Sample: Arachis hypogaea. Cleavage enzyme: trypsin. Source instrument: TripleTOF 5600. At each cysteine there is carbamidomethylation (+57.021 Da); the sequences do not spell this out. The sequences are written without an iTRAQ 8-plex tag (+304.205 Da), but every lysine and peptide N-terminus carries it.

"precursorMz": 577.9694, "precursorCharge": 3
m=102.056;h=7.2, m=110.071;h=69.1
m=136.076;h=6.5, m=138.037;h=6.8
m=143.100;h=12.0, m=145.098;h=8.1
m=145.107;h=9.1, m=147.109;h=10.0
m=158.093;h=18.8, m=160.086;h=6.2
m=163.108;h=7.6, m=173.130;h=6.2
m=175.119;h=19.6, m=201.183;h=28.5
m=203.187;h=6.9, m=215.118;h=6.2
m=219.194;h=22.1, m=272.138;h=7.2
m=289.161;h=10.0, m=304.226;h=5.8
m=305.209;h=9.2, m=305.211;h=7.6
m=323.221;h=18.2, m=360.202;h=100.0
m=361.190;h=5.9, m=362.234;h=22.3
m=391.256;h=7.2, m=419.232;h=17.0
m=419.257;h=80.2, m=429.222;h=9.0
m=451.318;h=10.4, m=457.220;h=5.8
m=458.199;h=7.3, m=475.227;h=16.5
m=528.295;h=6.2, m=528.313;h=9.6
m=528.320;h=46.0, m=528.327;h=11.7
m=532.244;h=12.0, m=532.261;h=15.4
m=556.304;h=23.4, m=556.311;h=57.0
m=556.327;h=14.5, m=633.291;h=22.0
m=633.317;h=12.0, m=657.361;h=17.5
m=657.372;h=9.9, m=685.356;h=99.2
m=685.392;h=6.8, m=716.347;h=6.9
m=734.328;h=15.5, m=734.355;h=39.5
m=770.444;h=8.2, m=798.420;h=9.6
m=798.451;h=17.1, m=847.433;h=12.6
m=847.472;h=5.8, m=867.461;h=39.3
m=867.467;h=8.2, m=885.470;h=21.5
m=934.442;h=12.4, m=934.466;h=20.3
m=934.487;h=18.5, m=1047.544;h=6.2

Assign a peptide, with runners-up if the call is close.
GGHELSLTTGN(+0.98)AGGR - confident, 98%

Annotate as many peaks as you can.
ion	m/z
y_1+ +R	175.12
y_3+ +GG	289.16
y_4+ +A	360.20
y_5+ +N(+0.98)	475.23
y_6+ +G	532.24
y_7+ +T	633.29
y_8+ +T	734.36
y_9+ +L	847.43
y_10+ +S	934.47
y_11+ +L	1047.54
b_1+ +G	362.23
b_2+ +G	419.26
b_3+ +H	556.31
b_4+ +E	685.36
b_5+ +L	798.45
b_6+ +S	885.47
y_1-NH3+	158.09
y_2-NH3+	215.12
y_3-NH3+	272.14
y_5-NH3+	458.20
b_6-H2O+	867.46
a_2+	391.26
a_3+	528.32
a_4+	657.36
a_5+	770.44
imm. E	102.06
imm. H	110.07
intact tag	305.21

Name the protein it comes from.
Superoxide dismutase [Cu-Zn] (Ahy_A03g016970, A0A445E4U2), residues 182 to 196.

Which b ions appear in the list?
b1, b2, b3, b4, b5 and b6.

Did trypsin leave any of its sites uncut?
None.